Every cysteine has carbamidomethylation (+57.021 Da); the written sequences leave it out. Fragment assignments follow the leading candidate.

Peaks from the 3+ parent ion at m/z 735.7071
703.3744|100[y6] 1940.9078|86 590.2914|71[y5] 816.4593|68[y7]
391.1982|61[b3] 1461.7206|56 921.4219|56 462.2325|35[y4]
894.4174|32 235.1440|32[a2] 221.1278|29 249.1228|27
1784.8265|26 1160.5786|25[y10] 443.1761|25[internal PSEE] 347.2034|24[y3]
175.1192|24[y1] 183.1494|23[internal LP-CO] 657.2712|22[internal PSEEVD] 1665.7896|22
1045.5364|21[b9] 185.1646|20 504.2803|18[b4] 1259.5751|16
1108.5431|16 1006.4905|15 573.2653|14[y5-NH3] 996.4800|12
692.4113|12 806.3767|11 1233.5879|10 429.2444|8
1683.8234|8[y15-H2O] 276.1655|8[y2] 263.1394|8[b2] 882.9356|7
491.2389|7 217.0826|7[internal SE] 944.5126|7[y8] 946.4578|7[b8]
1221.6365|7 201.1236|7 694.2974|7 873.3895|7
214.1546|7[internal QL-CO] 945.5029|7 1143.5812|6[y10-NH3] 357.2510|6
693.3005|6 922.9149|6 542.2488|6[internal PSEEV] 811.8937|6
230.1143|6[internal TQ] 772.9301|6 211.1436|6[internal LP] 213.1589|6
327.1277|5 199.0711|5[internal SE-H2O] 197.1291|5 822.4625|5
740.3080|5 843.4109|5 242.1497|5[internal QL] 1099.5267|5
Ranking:
- YVQLPSEEVDTQLLQDATR (99%)
Formula: C95H153N25O35 | Calculated monoisotopic mass: 2204.0961 Da | Backbone bonds with an ion: 13 of 18 | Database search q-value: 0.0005 | Protein match: U6 snRNA-associated Sm-like protein LSm2 (NEMVEDRAFT_v1g172574, A7SNR1) | Location: 69-87 | Precursor neutral mass: 2204.099 Da

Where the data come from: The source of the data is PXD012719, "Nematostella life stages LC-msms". Sample origin: Nematostella vectensis. Proteins were digested with trypsin. The instrument was Q Exactive. Fragments with a clear isotope pattern were recalculated as singly charged ions.